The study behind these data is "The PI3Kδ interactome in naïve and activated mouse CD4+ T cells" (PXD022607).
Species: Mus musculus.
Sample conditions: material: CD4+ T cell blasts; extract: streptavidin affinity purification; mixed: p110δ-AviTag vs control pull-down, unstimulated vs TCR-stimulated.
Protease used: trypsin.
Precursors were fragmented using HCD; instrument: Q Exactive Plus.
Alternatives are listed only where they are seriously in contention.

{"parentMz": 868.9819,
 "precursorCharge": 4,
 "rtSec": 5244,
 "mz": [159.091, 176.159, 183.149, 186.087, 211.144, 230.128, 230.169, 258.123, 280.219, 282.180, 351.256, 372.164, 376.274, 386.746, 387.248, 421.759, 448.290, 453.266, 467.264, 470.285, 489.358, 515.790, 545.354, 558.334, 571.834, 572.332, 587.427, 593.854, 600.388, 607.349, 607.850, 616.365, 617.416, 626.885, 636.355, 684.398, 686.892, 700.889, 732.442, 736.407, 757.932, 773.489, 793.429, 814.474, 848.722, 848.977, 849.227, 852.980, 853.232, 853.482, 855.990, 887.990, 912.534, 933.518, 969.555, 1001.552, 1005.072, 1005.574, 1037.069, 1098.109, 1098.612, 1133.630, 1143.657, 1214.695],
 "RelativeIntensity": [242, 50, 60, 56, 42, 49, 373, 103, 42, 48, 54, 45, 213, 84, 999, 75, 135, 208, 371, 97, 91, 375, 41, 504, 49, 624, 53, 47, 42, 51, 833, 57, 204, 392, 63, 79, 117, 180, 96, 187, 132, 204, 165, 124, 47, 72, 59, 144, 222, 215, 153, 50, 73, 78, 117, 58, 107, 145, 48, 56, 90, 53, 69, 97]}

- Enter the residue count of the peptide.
  21 amino acid residues.

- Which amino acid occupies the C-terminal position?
  Lysine, i.e. K.

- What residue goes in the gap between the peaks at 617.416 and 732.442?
  The residue mass of aspartate (D) is 115.027, which matches the gap of 115.026.

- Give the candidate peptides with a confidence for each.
  (+229.16)-K(+229.16)ADC(+57.02)PIAWANLM(+15.99)LFDYK(+229.16)DQLK(+229.16) [almost certain]

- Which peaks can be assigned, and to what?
  376.274 is y1, 489.358 is y2, 617.416 is y3, 732.442 is y4, 545.354 is y5^2, 626.885 is y6^2, 684.398 is y7^2, 757.932 is y8^2, 814.474 is y9^2, 887.990 is y10^2, 1001.552 is y12^2, 1037.069 is y13^2, 587.427 is b1, 773.489 is b3, 387.248 is b3^2, 933.518 is b4, 467.264 is b4^2, 515.790 is b5^2, 1143.657 is b6, 572.332 is b6^2, 1214.695 is b7, 607.850 is b7^2, 700.889 is b8^2, 736.407 is b9^2, 793.429 is b10^2, 600.388 is y3-17, 855.990 is y10-64^2, 969.555 is y12-64^2, 1005.072 is y13-64^2, 852.980 is p-64^4, 183.149 is int(PI-28), 186.087 is int(AN), 211.144 is int(PI), 230.128 is int(AW-28), 258.123 is int(AW), 282.180 is int(PIA), 372.164 is int(WAN), 636.355 is int(DYK(+229.16)), 159.091 is Imm-W, 230.169 is tag ion, 853.232 is p-64^4+i, 853.482 is p-64^4+2i, 1005.574 is y13-64^2+i